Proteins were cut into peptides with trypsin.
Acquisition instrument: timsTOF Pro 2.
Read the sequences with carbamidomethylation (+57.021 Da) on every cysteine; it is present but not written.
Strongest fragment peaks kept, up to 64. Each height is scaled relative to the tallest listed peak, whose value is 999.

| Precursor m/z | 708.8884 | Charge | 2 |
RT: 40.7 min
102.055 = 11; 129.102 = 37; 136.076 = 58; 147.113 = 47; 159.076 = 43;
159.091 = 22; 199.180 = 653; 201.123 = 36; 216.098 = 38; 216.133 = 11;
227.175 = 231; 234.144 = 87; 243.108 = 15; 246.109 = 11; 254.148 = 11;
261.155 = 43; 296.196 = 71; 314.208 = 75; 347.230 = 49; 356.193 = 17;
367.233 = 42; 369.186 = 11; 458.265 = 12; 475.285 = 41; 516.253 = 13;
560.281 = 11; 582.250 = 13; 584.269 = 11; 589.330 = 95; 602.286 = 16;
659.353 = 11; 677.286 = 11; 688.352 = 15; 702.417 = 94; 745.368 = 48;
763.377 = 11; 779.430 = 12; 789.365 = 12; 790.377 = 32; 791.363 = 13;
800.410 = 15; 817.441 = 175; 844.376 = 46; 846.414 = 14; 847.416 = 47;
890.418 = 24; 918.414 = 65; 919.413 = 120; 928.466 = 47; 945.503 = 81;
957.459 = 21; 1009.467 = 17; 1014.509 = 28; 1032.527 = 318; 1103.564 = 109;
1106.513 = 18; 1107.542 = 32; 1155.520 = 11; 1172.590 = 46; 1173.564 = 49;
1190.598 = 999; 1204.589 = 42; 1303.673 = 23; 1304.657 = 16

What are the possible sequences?
IISASQDLNQISK, firm

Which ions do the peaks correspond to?
129.102 (y(1)-H2O) | 147.113 (y(1)) | 159.076 (internal SA) | 199.180 (a(2)) | 201.123 (internal IS) | 216.098 (internal SQ) | 216.133 (y(2)-H2O) | 227.175 (b(2)) | 234.144 (y(2)) | 243.108 (internal NQ) | 246.109 (internal SAS) | 296.196 (b(3)-H2O) | 314.208 (b(3)) | 347.230 (y(3)) | 356.193 (internal LNQ) | 367.233 (b(4)-H2O) | 458.265 (y(4)-NH3) | 475.285 (y(4)) | 589.330 (y(5)) | 702.417 (y(6)) | 800.410 (y(7)-NH3) | 817.441 (y(7)) | 928.466 (y(8)-NH3) | 945.503 (y(8)) | 1014.509 (y(9)-H2O) | 1032.527 (y(9)) | 1103.564 (y(10)) | 1172.590 (y(11)-H2O) | 1173.564 (y(11)-NH3) | 1190.598 (y(11)) | 1303.673 (y(12))

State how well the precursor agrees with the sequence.
m/z (calc) = 708.8883; error = +0.2 ppm.

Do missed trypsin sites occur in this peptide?
Count: 0.

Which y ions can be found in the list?
y1, y2, y3, y4, y5, y6, y7, y8, y9, y10, y11 and y12.

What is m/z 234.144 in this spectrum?
m/z 234.144 is y(2): the last 2 residues (SK), charge 1+.